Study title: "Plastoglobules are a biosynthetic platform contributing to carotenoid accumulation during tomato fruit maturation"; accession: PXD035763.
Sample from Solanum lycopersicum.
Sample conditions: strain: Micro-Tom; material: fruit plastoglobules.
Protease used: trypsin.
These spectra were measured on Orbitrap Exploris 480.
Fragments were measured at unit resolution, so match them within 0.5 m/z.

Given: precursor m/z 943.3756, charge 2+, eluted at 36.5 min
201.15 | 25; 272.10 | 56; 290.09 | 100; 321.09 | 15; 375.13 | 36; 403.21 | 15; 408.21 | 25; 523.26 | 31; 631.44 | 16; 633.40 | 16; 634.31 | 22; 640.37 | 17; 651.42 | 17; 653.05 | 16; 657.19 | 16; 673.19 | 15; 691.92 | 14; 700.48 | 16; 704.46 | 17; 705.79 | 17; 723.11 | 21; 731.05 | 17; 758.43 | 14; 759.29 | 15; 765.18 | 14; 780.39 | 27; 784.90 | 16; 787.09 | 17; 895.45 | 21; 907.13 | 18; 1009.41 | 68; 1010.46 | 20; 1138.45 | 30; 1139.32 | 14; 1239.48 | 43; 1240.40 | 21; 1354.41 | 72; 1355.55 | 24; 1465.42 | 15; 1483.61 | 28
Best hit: SSDIEDTENDEQDSSSK
Certainty: 0.99
Not ruled out: -
Elemental formula: C71H112N20O40
Monoisotopic mass: 1884.7345 Da
Bond coverage: 12 of 16
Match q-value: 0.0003
Precursor neutral mass: 1884.737 Da
Annotated peaks:
y3 +SSK: 321.09
y4 +S: 408.21
y5 +D: 523.26
y6 +Q: 651.42
y7 +E: 780.39
y8 +D: 895.45
y9 +N: 1009.41
y10 +E: 1138.45
y11 +T: 1239.48
y12 +D: 1354.41
y13 +E: 1483.61
b3 +SSD: 290.09
b4 +I: 403.21
y6-NH3: 634.31
b3-H2O: 272.10
a4: 375.13
y9 M+1: 1010.46
y10 M+1: 1139.32
y11 M+1: 1240.40
y12 M+1: 1355.55